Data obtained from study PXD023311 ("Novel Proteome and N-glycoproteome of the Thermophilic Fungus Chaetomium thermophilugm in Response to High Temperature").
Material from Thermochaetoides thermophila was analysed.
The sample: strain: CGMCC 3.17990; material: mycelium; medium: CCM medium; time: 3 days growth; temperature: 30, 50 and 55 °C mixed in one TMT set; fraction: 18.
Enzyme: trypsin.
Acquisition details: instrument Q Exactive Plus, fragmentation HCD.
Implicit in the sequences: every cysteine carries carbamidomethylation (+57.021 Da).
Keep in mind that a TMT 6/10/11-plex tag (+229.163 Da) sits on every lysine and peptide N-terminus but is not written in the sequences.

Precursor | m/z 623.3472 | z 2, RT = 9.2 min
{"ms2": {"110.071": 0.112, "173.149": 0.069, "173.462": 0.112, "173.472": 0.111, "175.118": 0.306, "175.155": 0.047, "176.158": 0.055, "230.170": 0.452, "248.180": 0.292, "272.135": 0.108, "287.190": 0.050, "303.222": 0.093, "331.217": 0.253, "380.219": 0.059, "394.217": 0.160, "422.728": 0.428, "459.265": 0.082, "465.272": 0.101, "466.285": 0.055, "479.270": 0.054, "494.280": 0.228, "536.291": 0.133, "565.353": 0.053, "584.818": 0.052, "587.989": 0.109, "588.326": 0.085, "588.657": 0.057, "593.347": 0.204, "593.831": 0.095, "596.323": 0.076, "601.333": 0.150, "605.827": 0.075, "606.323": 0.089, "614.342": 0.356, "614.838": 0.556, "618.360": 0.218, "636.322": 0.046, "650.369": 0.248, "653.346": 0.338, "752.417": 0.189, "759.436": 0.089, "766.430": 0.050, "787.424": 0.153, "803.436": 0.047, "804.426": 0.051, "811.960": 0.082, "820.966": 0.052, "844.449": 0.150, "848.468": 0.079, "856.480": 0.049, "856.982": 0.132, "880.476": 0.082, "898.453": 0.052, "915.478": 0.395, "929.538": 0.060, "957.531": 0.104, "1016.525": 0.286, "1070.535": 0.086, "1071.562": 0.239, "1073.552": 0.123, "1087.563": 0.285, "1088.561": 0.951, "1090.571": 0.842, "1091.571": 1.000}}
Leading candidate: TYVGHGINR
P(correct): 99%
Mods: only the fixed ones; Molecular formula: C52[13C]4H89N16[15N]O15; Calculated monoisotopic mass: 1244.6829 Da; Mass error: -2.4 ppm; Explained intensity: 47%; Bond coverage: 8 of 8; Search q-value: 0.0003; Taxon: Chaetomium thermophilum; Residues the ladder does not order: none
Peak assignments: imm(H) (110.071), y1 (175.118), intact tag (230.170), y2-NH3 (272.135), a1 (303.222), b1 (331.217), b5++ (394.217), b6++ (422.728), y4 (459.265), a2 (466.285), b7++ (479.270), b2 (494.280), b8++ (536.291), a3 (565.353), b3 (593.347), y5 (596.323), precursor-H2O++ (614.342), precursor-NH3++ (614.838), y6-NH3 (636.322), b4 (650.369), y6 (653.346), y7 (752.417), a5 (759.436), b5 (787.424), b6 (844.449), y8-NH3 (898.453), y8 (915.478), a7 (929.538), b7 (957.531)